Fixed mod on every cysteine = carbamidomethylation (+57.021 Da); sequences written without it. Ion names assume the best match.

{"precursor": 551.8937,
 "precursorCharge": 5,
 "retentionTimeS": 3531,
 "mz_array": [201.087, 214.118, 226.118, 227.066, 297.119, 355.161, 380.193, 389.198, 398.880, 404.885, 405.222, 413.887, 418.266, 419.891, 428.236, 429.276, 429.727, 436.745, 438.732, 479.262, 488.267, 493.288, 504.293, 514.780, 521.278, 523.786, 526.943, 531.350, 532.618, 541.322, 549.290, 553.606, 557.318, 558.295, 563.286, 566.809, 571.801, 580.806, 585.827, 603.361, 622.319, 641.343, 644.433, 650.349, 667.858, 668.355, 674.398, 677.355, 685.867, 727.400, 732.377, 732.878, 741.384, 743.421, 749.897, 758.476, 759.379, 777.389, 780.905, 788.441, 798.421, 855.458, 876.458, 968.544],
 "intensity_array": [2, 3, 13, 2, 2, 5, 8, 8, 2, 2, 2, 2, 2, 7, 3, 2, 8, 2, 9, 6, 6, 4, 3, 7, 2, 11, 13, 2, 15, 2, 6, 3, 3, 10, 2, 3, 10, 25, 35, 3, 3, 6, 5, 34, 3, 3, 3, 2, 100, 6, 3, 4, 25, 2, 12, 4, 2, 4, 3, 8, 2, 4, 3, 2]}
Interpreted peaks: 436.75 -> y6++, 493.29 -> y7++ +L, 557.32 -> y8++ +Q, 585.83 -> y9++ +G, 650.35 -> y10++ +E, 685.87 -> y11++ +A, 749.90 -> y12++ +Q, 798.42 -> y13++ +P, 532.62 -> y13+++, 777.39 -> b7, 389.20 -> b7++, 876.46 -> b8 +V, 438.73 -> b8++, 488.27 -> b9++ +V, 523.79 -> b10++ +A, 580.81 -> b11++ +N, 419.89 -> b12+++ +P, 428.24 -> y3-NH3, 541.32 -> y4-NH3, 727.40 -> y5-NH3, 968.54 -> y7-NH3, 641.34 -> y10-H2O++, 677.36 -> y11-NH3++, 741.38 -> y12-NH3++, 227.07 -> b2-H2O, 355.16 -> b3-H2O, 622.32 -> b6-H2O, 759.38 -> b7-H2O, 380.19 -> b7-H2O++, 429.73 -> b8-H2O++, 479.26 -> b9-H2O++, 514.78 -> b10-H2O++, 571.80 -> b11-H2O++, 201.09 -> int(AE), 226.12 -> int(PQ), 405.22 -> int(PVAH), 504.29 -> int(PVAHV), 603.36 -> int(PVAHVV)
Peptide candidates:
1. [+42.0106]-SDKPVAHVVANPQAEGQLQWLNRR - 99%
Chemical formula: C120H191N39O36 | Precursor error: +0.3 ppm | Bonds covered: 12 of 23 | Protein: Tumor necrosis factor (TNF, P01375) | Protein's organism: Homo sapiens | Neutral mass: 2754.432 Da

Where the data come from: The sample analysed here came from Homo sapiens. Sample conditions: strain: A549; material: cells; treatment: TNF-alpha; extract: FLAG-TNF receptor complex pull-down, in-gel digestion; method: SILAC labelling; fraction: 8. Ion dissociation was performed by HCD.